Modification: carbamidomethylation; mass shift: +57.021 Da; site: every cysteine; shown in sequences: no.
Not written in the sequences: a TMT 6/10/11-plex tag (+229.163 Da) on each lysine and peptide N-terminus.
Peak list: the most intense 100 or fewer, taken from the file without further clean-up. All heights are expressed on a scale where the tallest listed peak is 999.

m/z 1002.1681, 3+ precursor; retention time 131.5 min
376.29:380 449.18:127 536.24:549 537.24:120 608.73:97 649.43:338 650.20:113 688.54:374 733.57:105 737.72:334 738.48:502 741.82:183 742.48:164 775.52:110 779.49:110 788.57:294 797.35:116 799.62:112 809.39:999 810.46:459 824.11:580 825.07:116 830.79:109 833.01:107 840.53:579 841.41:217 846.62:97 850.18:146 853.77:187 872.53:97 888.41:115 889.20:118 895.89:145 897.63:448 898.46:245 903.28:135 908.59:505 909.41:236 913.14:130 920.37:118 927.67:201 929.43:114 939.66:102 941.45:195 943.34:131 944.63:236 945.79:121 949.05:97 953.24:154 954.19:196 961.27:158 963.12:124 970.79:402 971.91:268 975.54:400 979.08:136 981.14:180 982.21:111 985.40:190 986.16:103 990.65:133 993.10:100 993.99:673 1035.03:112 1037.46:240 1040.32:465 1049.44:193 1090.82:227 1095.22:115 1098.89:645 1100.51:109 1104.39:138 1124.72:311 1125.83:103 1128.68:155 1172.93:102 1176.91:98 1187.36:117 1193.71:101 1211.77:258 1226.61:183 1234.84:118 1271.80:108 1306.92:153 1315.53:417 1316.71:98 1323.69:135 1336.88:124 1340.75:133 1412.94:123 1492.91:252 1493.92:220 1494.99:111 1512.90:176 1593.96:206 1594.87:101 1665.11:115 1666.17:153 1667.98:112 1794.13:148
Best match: ISDPVVSYSESVTAESSEVCLCK
Certainty: 0.99
Modified residues: only the fixed ones
Formula: C122[13C]8H212N28[15N]2O46S2
Calculated monoisotopic mass: 3003.4823 Da
Precursor mass error: +0.1 ppm
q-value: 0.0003
Order not shown by the fragments: I1-V6, S9-E10, S11-V12
Explained peaks:
- y1, 376.29
- y2, 536.24
- y2 M+1, 537.24
- y3, 649.43
- b11-H2O 2+, 688.54
- b13 2+ or y12-H2O 2+, 797.35
- y4, 809.39
- y4 M+1, 810.46
- b14-H2O 2+, 824.11
- b14 2+, 833.01
- b6, 840.53
- b6 M+1, 841.41
- y13 2+, 850.18
- b15 2+, 897.63
- y5, 908.59
- y5 M+1, 909.41
- b7, 927.67
- b17-H2O 2+, 975.54
- y6, 1037.46
- b18-H2O 2+, 1040.32
- b8, 1090.82
- b19 2+, 1098.89
- y7, 1124.72
- y7 M+1, 1125.83
- y8-H2O, 1193.71
- y8, 1211.77
- b22 2+, 1315.53
- y9, 1340.75
- b12, 1492.91
- b12 M+1, 1493.92
- y11, 1512.90
- b13, 1593.96
- b13 M+1, 1594.87
- b15, 1794.13

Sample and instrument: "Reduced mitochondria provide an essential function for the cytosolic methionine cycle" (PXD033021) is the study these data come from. The sample under study is from Paratrimastix pyriformis. The sample: material: cells; tmt channels: differential centrifugation subcellular fractions (LOPIT). Digest: trypsin. Peptides were fragmented with CID and the spectra were recorded on Orbitrap Fusion. Fragment masses are of low resolution, good to about 0.5 m/z.